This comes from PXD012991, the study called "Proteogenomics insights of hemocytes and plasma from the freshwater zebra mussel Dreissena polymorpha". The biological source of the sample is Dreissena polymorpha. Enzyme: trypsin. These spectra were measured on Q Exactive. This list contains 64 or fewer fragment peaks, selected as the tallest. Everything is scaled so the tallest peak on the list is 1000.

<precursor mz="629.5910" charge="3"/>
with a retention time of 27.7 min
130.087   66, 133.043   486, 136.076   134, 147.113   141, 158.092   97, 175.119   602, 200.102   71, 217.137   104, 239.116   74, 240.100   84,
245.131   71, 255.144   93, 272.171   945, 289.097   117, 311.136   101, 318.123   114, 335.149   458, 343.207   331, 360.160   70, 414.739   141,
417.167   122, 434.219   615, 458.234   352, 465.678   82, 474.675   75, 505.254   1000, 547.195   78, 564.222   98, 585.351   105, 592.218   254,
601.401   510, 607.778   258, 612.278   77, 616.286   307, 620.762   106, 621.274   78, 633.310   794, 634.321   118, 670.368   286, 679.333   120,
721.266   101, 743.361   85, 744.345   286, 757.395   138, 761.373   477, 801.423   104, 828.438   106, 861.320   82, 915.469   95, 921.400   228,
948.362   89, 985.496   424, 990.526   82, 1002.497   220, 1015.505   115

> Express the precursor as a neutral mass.
By the relation M = (m/z − 1.00728) × 3, M is 1885.751 Da.

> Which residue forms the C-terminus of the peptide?
It is arginine (R).

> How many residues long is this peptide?
16 residues in total.

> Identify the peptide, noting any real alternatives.
C[Carbamidomethyl]PNGYEGTSC[Carbamidomethyl]QQAVC[Carbamidomethyl]R
P(correct): 99%
Alternative assignments: n/a

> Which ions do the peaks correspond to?
| m/z | ion |
|---|---|
| 175.119 | y1 |
| 335.149 | y2 |
| 434.219 | y3 |
| 505.254 | y4 |
| 633.310 | y5 |
| 761.373 | y6 |
| 921.400 | y7 |
| 592.218 | b5 |
| 721.266 | b6 |
| 158.092 | y1-NH3 |
| 318.123 | y2-NH3 |
| 616.286 | y5-NH3 |
| 744.345 | y6-NH3 |
| 861.320 | b8-H2O |
| 948.362 | b9-H2O |
| 133.043 | a1 |
| 564.222 | a5 |
| 200.102 | int QA |
| 289.097 | int C[Carbamidomethyl]Q |
| 136.076 | immonium Y |

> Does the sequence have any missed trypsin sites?
Missed cleavages: none.

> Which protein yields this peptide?
Uncharacterized protein (DPMN_152533, A0A9D4FJQ2), residues 653 to 668; number of other genes with the same peptide: 1.